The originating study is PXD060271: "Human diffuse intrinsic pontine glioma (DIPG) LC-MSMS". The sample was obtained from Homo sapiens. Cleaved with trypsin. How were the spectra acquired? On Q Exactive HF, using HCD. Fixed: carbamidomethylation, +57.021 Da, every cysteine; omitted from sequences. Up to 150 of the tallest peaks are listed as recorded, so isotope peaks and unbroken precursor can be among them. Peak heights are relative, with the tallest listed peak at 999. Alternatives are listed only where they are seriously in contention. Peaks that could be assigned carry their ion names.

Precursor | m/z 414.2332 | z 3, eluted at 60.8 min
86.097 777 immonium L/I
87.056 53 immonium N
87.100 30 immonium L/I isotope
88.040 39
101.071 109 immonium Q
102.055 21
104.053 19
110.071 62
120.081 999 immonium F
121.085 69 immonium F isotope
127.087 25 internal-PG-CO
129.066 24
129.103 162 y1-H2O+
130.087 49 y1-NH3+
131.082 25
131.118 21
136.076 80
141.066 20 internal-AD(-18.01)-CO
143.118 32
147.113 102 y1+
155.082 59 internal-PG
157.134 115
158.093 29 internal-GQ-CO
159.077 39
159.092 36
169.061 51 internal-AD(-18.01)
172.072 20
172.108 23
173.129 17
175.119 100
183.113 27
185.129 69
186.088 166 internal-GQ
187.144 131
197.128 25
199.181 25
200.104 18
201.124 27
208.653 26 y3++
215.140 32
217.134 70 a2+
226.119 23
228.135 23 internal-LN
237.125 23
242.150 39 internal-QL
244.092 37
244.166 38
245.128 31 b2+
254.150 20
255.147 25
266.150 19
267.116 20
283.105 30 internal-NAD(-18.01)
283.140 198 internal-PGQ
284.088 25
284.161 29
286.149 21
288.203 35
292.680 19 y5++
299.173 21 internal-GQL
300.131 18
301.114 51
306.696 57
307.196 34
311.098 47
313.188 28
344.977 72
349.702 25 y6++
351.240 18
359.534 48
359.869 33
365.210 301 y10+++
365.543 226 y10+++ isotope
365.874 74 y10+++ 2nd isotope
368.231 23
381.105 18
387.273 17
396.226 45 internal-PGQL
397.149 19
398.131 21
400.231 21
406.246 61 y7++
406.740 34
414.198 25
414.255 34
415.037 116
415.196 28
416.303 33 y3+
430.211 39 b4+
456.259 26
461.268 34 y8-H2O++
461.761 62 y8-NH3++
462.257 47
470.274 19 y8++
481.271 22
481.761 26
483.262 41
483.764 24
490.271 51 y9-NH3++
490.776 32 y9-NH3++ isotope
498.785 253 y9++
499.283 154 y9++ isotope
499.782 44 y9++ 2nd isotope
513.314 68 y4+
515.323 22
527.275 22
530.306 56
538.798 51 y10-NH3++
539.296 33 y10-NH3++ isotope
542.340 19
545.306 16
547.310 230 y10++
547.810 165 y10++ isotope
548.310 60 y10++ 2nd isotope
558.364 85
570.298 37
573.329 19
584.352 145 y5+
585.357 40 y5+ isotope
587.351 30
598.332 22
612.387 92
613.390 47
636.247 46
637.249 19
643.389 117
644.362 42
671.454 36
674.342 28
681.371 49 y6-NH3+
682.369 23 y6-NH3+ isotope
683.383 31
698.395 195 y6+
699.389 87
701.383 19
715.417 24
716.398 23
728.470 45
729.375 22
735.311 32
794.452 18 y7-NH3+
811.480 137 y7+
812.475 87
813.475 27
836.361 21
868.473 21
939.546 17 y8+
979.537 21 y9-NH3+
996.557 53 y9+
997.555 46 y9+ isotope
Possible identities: {"FPGQLNAD(-18.01)LRK": "90%"}
Formula: C56H89N17O15 | Error: +4.3 ppm | Backbone bonds with an ion: 9 of 10 | Measured neutral mass: 1239.678 Da | Stretches of unproven order: L9-R10